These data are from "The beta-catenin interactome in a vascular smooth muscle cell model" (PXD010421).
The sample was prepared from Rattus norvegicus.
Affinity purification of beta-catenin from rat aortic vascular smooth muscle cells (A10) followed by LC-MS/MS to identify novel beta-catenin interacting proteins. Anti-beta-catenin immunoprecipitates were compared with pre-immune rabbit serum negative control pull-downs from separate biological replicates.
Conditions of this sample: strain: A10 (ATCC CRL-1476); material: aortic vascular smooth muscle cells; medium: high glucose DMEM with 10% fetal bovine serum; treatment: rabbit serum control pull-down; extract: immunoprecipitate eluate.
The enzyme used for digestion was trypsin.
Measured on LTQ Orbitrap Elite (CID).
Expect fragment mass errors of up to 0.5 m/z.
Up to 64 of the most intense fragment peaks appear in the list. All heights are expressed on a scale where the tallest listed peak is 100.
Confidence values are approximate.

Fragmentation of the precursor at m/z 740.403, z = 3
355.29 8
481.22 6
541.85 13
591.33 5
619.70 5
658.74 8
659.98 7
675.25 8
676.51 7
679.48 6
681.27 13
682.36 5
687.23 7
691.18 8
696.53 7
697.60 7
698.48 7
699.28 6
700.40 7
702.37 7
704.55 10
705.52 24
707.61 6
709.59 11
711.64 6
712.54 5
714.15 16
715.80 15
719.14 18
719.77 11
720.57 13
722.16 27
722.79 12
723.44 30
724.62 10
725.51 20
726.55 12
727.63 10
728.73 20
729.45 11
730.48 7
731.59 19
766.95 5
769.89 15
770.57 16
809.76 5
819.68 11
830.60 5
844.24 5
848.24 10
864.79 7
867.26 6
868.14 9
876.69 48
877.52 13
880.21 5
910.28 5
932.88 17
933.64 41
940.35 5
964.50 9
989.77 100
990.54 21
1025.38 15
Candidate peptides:
* [Carbamidomethyl]-LALLNVATQGVHLWDLQDR	favoured, 80%
Explained peaks: {"y8 2+": 541.85, "y9 2+ +V": 591.33, "y13 2+": 769.89, "y14 2+ +V": 819.68, "y15 2+ +N": 876.69, "y16 2+ +L": 932.88, "y17 2+ +L": 989.77, "y18 2+ +A": 1025.38, "b3 +[Carbamidomethyl]-LAL": 355.29, "b6 +LNV": 681.27, "b6 isotope": 682.36}